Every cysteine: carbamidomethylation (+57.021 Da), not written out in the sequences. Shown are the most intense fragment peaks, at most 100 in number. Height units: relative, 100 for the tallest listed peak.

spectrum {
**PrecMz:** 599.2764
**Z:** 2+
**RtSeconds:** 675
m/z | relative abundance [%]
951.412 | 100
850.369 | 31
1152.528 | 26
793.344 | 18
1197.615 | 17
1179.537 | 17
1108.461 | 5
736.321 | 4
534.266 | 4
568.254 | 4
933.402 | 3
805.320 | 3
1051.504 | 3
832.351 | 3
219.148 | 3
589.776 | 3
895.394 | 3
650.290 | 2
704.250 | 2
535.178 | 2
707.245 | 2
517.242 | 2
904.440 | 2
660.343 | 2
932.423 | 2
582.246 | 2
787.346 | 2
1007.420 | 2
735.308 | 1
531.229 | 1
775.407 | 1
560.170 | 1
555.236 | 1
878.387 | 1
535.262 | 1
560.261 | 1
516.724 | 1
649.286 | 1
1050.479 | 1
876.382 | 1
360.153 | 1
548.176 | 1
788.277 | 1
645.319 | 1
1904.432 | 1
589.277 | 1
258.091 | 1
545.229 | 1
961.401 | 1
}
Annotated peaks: y4 534.27; y5 649.29; y6 736.32; y7 793.34; y8 850.37; y9 951.41; y10 1050.48; y4-17 517.24; y6-17^2 360.15; y8-18 832.35; y9-18 933.40; a2 219.15
Peptide call: FVTGGSDCQVK
Match confidence: 99%
Modified residues: only the fixed ones; Formula: C50H80N14O18S; Precursor mass error: -9.4 ppm; Explained intensity: 59%; Cleavages seen: 7 of 10; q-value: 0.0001; Species: Periconia digitata; Measured neutral mass: 1196.538 Da

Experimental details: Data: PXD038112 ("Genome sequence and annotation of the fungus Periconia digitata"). Taxonomy: Periconia digitata. Sample details: strain: Y3 (CNCM I-4278); material: mycelium. Protein digestion was performed with trypsin. Spectrometer: timsTOF Pro.